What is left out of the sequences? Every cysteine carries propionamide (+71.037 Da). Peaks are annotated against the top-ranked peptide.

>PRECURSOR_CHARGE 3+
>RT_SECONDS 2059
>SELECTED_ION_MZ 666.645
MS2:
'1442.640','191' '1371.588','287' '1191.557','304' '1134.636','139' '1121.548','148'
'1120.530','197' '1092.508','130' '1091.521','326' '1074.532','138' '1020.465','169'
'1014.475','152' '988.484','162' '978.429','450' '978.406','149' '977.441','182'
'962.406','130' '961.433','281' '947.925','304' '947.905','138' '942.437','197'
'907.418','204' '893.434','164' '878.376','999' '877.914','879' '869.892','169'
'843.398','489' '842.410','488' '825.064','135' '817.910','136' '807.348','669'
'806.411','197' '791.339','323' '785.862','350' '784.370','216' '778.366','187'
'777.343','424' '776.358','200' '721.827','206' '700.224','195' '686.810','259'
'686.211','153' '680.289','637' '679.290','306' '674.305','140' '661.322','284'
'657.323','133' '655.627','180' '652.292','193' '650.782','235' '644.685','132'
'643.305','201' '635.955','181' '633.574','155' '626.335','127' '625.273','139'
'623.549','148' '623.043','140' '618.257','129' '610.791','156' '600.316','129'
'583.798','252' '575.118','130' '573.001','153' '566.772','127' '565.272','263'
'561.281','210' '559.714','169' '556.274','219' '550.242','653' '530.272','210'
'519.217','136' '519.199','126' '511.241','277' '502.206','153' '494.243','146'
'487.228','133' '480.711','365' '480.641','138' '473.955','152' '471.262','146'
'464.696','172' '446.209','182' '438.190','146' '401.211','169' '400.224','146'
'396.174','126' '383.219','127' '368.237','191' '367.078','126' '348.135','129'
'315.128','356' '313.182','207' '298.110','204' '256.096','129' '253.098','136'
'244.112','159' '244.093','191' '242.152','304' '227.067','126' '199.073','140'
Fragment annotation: -
Leading candidate: none found
Neutral mass: 1996.913 Da

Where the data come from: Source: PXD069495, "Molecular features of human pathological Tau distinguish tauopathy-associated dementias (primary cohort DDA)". Derived from Homo sapiens. Recorded for this sample: material: cerebral cortex; clinical group: chronic traumatic encephalopathy; extract: sarkosyl-insoluble fraction. Digest: trypsin. Instrument: timsTOF Pro.